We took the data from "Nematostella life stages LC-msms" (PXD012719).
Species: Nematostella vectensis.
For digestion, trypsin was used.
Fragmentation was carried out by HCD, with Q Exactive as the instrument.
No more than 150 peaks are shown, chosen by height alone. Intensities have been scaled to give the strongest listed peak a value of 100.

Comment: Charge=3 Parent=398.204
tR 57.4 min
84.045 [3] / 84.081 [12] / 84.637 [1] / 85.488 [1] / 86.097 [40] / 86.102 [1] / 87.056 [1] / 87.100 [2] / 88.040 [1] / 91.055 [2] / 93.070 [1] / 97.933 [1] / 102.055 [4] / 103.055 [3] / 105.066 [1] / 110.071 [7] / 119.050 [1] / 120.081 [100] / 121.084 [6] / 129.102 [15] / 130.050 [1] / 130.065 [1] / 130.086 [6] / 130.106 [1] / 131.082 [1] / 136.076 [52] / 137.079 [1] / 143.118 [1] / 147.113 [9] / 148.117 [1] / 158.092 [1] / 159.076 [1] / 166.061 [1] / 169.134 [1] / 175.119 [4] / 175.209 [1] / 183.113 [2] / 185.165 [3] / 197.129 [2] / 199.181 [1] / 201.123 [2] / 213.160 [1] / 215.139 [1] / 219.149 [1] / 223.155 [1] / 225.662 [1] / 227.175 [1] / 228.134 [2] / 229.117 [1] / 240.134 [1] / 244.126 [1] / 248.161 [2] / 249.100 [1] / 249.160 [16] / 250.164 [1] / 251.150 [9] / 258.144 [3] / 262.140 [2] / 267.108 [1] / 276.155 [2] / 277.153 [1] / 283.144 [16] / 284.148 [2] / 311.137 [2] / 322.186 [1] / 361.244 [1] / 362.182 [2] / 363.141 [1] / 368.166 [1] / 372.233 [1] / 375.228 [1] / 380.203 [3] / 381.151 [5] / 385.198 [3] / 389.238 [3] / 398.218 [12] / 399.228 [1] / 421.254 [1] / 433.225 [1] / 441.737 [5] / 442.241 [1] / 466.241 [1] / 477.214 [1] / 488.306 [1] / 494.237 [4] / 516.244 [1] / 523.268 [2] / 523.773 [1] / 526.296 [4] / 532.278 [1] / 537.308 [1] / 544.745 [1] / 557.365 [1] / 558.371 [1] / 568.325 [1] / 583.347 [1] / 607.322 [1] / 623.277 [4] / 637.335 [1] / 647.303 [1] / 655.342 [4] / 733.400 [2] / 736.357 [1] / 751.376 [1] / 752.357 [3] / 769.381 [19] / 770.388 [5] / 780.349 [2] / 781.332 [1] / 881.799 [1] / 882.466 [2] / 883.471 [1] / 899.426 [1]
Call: FYINEHLEK
Est. probability: 0.99
Other possibilities: none in contention
Elemental formula: C56H81N13O16
Monoisotopic mass: 1191.5924 Da
Explained intensity: 81%
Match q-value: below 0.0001
Protein's organism: Nematostella vectensis
Neutral mass: 1191.590 Da
Residues the ladder does not order: none
What each peak is: 84.05 E-H2O immonium, 84.08 K-NH3 immonium, 86.10 L/I immonium, 87.06 N immonium, 87.10 L/I immonium isotope, 102.06 E immonium, 110.07 H immonium, 120.08 F immonium, 121.08 F immonium isotope, 129.10 y(1)-H2O, 130.09 y(1)-NH3, 136.08 Y immonium, 137.08 Y immonium isotope, 147.11 y(1), 148.12 y(1) isotope, 223.16 internal-HL-CO, 228.13 internal-IN, 249.10 internal-EH-H2O, 249.16 internal-YI-CO, 250.16 internal-YI-CO isotope, 251.15 internal-HL, 258.14 y(2)-H2O, 267.11 internal-EH, 276.16 y(2), 277.15 internal-YI, 283.14 a(2), 284.15 a(2) isotope, 311.14 b(2), 363.14 internal-NEH-H2O, 381.15 internal-NEH, 385.20 y(6)^2+, 389.24 y(3), 433.23 y(7)-NH3^2+, 441.74 y(7)^2+, 442.24 y(7)^2+ isotope, 494.24 internal-INEH, 523.27 y(8)^2+, 523.77 y(8)^2+ isotope, 526.30 y(4), 637.34 y(5)-H2O, 655.34 y(5), 751.38 y(6)-H2O, 752.36 y(6)-NH3, 769.38 y(6), 770.39 y(6) isotope, 882.47 y(7), 883.47 y(7) isotope